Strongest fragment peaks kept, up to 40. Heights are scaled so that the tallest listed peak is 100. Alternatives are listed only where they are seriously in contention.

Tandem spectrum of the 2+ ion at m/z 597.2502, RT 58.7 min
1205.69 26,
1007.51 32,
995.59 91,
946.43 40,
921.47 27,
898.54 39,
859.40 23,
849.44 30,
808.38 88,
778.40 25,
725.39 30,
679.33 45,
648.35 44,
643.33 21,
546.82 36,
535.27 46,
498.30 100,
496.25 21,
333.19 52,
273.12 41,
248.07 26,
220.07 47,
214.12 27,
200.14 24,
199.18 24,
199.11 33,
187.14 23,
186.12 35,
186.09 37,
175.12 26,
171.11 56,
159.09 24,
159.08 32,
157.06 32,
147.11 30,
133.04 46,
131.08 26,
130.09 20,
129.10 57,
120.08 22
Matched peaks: 147.11 y1; 333.19 y2; 496.25 y3; 643.33 y4; 859.40 y6; 946.43 y7; 248.07 b2; 129.10 y1-18; 130.09 y1-17; 133.04 a1; 220.07 a2; 120.08 immonium F; 159.09 immonium W
Possible identities:
  C[Carbamidomethyl]SSSEFYWK (confidence 99%)
Error: -0.1 ppm; Intensity explained: 29%; Bonds covered: 6 of 8; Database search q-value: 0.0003; Protein match: Uncharacterized protein (A0A0F7SHM0); Protein positions: 206-214; Order not fixed by the main ion series: C1-S2, S4-E5
Likely co-fragmented peptide: GQSAAVFWNGR, 2+, precursor 596.80. Ions: 175.12 y1; 186.09 b2; 273.12 b3; 679.33 y5; 778.40 y6; 849.44 y7; 1007.51 y9

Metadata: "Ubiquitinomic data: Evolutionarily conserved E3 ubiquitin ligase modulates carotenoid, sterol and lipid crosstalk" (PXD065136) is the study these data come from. The analysed material came from Phaffia rhodozyma. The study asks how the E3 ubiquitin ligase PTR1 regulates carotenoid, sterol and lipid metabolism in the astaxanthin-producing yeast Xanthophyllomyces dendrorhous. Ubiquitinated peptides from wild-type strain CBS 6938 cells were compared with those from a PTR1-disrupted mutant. Sample details: strain: CBS 6938; material: cells; time: 12 h culture; extract: K-ε-GG ubiquitin remnant peptide enrichment. The proteins were cleaved with trypsin. Fragmentation was carried out by HCD, with Q Exactive HF-X as the instrument.